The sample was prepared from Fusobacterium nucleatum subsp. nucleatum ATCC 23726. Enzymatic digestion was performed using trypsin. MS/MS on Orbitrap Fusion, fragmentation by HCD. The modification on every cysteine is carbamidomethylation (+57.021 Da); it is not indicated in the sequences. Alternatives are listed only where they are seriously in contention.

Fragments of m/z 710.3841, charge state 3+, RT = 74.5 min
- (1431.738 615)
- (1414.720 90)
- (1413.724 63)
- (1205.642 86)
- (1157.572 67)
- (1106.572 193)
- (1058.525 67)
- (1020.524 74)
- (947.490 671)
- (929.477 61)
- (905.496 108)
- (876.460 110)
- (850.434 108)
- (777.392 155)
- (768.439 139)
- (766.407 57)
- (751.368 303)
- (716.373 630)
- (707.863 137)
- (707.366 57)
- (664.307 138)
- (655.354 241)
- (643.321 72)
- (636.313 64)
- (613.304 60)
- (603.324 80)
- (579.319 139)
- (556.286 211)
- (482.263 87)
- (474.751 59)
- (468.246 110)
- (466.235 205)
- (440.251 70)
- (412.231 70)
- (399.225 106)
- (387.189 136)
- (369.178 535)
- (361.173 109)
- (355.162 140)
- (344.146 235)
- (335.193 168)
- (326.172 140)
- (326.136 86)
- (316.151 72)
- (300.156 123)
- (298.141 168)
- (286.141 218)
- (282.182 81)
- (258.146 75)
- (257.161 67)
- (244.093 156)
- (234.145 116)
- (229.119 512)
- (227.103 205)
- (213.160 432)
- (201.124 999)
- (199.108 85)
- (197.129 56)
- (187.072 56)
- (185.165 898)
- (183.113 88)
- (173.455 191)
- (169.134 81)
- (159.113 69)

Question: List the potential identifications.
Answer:
1) IVADLSVPEVSNHIVGSHQK	99%

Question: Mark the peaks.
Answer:
ion	m/z
a2	185.165
b2	213.160
y2-H2O	257.161
y2-NH3	258.146
int(VAD)	286.141
int(DLS-H2O)	298.141
int(ADL)	300.156
int(DLS)	316.151
int(VPE)	326.172
int(ADLS)	387.189
b4	399.225
y3	412.231
y5	556.286
y11++	603.324
y6	655.354
int(PEVSNH)	664.307
y13-H2O++	707.366
y13-NH3++	707.863
y13++	716.373
y7	768.439
y8	905.496
y10	1106.572
y11	1205.642
y13-H2O	1413.724
y13-NH3	1414.720
y13	1431.738
Probably mixed in: DLDQPVGDIMTSK, charge 2, m/z 709.85; its peaks: b2 229.119, y2 234.145, y3 335.193, b3 344.146, y4 466.235, y5 579.319, y7 751.368, y8 850.434, y9 947.490